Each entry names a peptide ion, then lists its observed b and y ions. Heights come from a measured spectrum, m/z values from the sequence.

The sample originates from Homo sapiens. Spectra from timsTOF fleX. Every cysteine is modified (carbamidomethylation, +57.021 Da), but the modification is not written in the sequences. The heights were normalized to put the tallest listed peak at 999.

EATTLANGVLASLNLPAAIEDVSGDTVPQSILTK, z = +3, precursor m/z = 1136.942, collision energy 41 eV
794.907 162 y(15)²⁺
851.449 198 y(16)²⁺
857.436 51 b(9)
885.540 195 y(8)
886.967 180 y(17)²⁺
970.520 466 b(10)
971.012 999 y(19)²⁺
986.588 364 y(9)
1027.554 364 y(20)²⁺
1041.557 261 b(11)
1084.576 110 y(21)²⁺
1101.615 40 y(10)
1158.636 147 y(11)
1241.674 81 b(13)
1245.668 220 y(12)

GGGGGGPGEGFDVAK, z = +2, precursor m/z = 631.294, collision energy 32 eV
822.399 999 y(8)
919.452 692 y(9)
945.370 351 b(12)
976.473 110 y(10)
1033.495 143 y(11)
1044.438 472 b(13)
1115.475 274 b(14)

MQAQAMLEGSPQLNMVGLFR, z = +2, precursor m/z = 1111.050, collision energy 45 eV
774.364 135 b(7)
903.406 999 b(8)
949.529 149 y(8)
960.428 472 b(9)
1047.460 783 b(10)
1174.640 310 y(10)

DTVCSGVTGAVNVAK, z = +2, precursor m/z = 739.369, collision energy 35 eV
620.234 66 b(6)
820.351 30 b(8)
858.504 28 y(9)
915.526 125 y(10)
948.409 180 b(10)
1002.558 999 y(11)
1047.478 238 b(11)
1161.521 66 b(12)
1162.589 360 y(12)
1260.589 77 b(13)
1261.657 172 y(13)

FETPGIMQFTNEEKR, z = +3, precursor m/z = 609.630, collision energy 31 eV
675.342 364 y(5)
776.365 339 b(7)
904.423 214 b(8)
923.458 327 y(7)
1051.517 999 y(8)
1182.557 170 y(9)